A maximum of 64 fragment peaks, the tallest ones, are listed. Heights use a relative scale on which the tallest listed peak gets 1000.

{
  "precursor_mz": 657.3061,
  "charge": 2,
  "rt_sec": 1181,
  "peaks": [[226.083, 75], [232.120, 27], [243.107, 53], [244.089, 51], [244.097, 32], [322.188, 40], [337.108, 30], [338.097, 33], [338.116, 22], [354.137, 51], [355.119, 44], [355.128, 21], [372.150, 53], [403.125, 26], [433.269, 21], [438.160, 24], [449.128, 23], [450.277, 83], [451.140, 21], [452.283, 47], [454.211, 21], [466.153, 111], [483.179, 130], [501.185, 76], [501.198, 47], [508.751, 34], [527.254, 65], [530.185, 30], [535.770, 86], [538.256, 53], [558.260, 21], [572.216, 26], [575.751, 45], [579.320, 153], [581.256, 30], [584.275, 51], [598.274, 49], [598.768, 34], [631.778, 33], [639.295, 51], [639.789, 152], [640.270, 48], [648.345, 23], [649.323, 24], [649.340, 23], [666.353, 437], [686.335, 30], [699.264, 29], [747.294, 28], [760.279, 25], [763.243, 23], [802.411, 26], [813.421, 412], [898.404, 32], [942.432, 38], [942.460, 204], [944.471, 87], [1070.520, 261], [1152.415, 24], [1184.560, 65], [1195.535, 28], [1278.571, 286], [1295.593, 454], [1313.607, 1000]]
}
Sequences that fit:
1. ENQEFSEFRK - very strong, 99%
Formula: C57H84N16O20
Calculated mass: 1312.6048 Da
Error: -5.4 ppm
Backbone bonds with an ion: 7 of 9
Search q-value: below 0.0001
Source protein: Glioblastoma amplified sequence (NIPSNAP2, Q3SWX4)
Protein's organism: Bos taurus
Order taken from the database: F8-K10
Annotation: {"p": 1313.61, "y5": 666.35, "y6": 813.42, "y8": 1070.52, "y7": 942.46, "y4": 579.32, "b4-H2O": 483.18, "y8^2": 535.77, "y3": 450.28, "b2-H2O": 226.08, "y9": 1184.56, "y8-NH3^2": 527.25, "internal NQ": 243.11, "b3": 372.15, "b3-H2O": 354.14, "y9-NH3^2": 584.28, "b2": 244.09, "b4": 501.20, "b9-NH3^2": 575.75, "y5-NH3": 649.32, "y5-H2O": 648.35, "b3-NH3": 355.13}

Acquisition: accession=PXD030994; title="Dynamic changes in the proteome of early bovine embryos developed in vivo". Derived from Bos taurus. Digestion: trypsin. Recorded on timsTOF Pro.